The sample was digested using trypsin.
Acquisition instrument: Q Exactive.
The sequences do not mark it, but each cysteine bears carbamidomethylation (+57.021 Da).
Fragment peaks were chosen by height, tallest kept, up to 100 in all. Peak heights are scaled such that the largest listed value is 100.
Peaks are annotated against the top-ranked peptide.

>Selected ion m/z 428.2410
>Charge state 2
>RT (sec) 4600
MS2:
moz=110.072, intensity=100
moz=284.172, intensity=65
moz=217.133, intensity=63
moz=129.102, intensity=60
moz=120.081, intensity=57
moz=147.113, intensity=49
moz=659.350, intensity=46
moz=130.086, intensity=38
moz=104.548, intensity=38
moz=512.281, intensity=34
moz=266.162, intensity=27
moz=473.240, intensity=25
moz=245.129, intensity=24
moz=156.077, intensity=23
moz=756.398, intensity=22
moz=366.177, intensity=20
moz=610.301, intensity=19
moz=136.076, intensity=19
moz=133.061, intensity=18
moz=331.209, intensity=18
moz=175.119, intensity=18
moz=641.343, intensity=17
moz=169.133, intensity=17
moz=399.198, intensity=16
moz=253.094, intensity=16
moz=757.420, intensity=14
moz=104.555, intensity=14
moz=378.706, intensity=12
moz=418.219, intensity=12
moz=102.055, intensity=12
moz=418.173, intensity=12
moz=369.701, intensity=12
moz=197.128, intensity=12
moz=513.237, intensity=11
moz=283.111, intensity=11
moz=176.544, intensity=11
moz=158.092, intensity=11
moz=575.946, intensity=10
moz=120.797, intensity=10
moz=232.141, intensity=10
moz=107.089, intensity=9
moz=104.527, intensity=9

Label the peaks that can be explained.
y1 +K: 147.11
y2 +H: 284.17
y3 +D: 399.20
y4 +L: 512.28
y5 +F: 659.35
y6 +P: 756.40
y6 2+: 378.71
b2 +VP: 197.13
y1-H2O: 129.10
y1-NH3: 130.09
y2-H2O: 266.16
y5-H2O: 641.34
y6-H2O 2+: 369.70
a2: 169.13
PF-CO internal: 217.13
PF internal: 245.13
DH internal: 253.09
LDH internal: 366.18
PFLD internal: 473.24
PFLDH internal: 610.30
H immonium: 110.07
F immonium: 120.08

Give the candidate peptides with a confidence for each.
* VPFLDHK, probability 99%

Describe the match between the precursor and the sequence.
The calculated m/z is 428.2398, so the error is +2.8 ppm.

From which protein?
asparagine synthase (glutamine-hydrolyzing) (asnB_3, A0ABR4RGB7), residues 512 to 518.